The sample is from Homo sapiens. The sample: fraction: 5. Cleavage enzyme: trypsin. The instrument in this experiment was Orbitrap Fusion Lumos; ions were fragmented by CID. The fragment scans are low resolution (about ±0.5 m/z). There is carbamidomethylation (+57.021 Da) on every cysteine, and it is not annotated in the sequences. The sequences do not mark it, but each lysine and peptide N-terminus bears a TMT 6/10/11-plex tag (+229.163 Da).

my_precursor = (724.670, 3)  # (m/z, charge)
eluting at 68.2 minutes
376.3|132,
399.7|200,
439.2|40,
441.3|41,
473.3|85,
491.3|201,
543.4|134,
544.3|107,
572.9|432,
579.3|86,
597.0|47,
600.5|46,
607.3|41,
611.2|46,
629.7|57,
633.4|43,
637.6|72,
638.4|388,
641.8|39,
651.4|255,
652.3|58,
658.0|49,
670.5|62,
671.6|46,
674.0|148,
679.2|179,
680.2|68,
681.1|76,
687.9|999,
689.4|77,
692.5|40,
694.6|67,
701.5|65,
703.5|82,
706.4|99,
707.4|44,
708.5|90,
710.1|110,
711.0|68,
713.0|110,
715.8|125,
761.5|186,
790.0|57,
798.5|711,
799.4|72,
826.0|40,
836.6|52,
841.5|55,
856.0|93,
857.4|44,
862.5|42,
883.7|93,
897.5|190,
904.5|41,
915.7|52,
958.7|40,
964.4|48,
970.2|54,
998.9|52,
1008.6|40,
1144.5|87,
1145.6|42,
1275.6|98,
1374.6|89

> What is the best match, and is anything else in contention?
SPEGEDGNEMVFCDK
Confidence: almost certain

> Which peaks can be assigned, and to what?
376.3 y1; 399.7 y4²⁺; 473.3 y2-H2O; 491.3 y2; 543.4 b3; 572.9 b9²⁺; 579.3 y7²⁺; 600.5 b4; 633.4 y3-H2O; 638.4 b10²⁺; 651.4 y3; 652.3 y3 isotope; 687.9 b11²⁺; 761.5 b12²⁺; 798.5 y4; 799.4 y4 isotope; 841.5 b13²⁺; 897.5 y5; 1144.5 b9; 1145.6 b9 isotope; 1275.6 b10; 1374.6 b11

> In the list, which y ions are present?
y1, y2, y3, y4, y5 and y7.

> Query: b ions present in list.
b3, b4, b9, b10, b11, b12 and b13.

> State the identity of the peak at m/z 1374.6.
m/z 1374.6 is labelled b11, which refers to the first 11 residues (SPEGEDGNEMV), charge 1+.

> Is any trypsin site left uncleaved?
The peptide contains none.